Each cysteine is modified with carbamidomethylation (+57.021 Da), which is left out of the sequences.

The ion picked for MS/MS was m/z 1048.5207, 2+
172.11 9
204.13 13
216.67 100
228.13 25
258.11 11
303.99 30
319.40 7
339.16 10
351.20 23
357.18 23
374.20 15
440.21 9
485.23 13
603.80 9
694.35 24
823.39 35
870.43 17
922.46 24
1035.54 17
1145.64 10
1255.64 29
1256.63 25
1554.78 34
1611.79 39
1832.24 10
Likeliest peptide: AGVEQGPTTGYLVESQQFGK (prob. 0.99)
Explained intensity: 65% | Cleavages seen: 11 of 19 | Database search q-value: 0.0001 | Protein match: Trifunctional enzyme subunit alpha, mitochondrial (hadhab, A3KMH5) | Protein positions: 310-329 | Residues the ladder does not order: A1-V3, P7-T9, G10-Y11, S15-Q17, G19-K20
Marked peaks: 204.13 [y2] | 351.20 [y3] | 694.35 [y6] | 823.39 [y7] | 922.46 [y8] | 1035.54 [y9] | 1255.64 [y11] | 1554.78 [y14] | 1611.79 [y15] | 870.43 [y16(2+)] | 228.13 [b3] | 357.18 [b4] | 485.23 [b5] | 339.16 [b4-H2O] | 1256.63 [b13-NH3] | 258.11 [internal EQ]

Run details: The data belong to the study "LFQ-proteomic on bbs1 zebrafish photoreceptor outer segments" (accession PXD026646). In terms of species, the sample is from Danio rerio. Sample details: material: photoreceptor outer segments (retina); genotype: bbs1 knockout; time: adult, 5 months; extract: sucrose gradient enriched outer segments. The digesting enzyme was trypsin. Measured on Q Exactive HF (HCD).